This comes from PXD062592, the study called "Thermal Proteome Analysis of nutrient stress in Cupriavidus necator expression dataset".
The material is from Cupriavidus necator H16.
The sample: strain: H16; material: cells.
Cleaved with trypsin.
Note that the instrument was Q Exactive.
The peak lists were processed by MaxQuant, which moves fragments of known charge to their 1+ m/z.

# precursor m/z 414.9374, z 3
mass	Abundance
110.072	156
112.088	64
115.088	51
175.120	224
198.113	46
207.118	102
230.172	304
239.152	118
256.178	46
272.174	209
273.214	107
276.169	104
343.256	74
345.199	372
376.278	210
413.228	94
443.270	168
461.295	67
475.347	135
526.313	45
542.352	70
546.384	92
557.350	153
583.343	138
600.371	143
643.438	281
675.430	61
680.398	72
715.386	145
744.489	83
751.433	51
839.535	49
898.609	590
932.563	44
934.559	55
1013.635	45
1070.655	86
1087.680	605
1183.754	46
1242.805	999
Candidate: [+229.1629]-DVRPAVK[+229.1629]
Confidence: 99%
PTMs: a TMT 6/10/11-plex tag on the N-terminus and a TMT 6/10/11-plex tag on K7
Theoretical neutral mass: 1241.7862 Da
Precursor mass error: +3.4 ppm
Backbone bonds with an ion: 5 of 6
Neutral mass: 1241.790 Da
Specificity: one end was not made by the enzyme
Residues the ladder does not order: V2-R3
Assigned peaks:
  376.278 y1
  475.347 y2
  546.384 y3
  643.438 y4
  898.609 y6
  345.199 b1
  600.371 b3
  583.343 b3-17
  680.398 b4-17
  751.433 b5-17
  1242.805 prec
  112.088 Imm-R-17
  230.172 whole tag